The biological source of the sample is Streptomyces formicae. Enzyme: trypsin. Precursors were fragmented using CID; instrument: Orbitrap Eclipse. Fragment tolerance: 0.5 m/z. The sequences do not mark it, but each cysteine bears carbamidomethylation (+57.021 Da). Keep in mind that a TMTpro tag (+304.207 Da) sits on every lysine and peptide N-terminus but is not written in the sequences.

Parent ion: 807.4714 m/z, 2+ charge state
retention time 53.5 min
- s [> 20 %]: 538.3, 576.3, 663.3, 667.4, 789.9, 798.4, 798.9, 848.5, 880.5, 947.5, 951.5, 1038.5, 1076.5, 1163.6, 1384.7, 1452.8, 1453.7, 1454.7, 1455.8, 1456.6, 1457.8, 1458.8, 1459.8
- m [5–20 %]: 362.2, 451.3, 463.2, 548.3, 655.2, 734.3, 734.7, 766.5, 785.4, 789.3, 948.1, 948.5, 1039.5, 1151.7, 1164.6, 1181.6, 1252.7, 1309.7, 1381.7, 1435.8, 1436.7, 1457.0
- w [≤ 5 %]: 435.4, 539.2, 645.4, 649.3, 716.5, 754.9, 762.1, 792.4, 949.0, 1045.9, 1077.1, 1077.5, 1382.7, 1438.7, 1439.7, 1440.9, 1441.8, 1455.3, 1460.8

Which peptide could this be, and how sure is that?
1) GTLSANVESK 0.99

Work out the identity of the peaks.
362.2: b1, 435.4: a2, 451.3: y1, 463.2: b2, 538.3: y2, 539.2: y2 iso1, 548.3: a3, 576.3: b3, 645.4: b4-H2O, 649.3: y3-H2O, 663.3: b4, 667.4: y3, 716.5: b5-H2O, 734.3: b5, 766.5: y4, 798.4: precursor-H2O²⁺, 848.5: b6, 880.5: y5, 947.5: b7, 951.5: y6, 1038.5: y7, 1039.5: y7 iso1, 1076.5: b8, 1151.7: y8, 1163.6: b9, 1164.6: b9 iso1, 1252.7: y9

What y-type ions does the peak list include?
y1, y2, y3, y4, y5, y6, y7, y8 and y9.

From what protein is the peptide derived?
Htaa domain-containing protein (KY5_2269c, A0A291Q726), residues 331 to 340.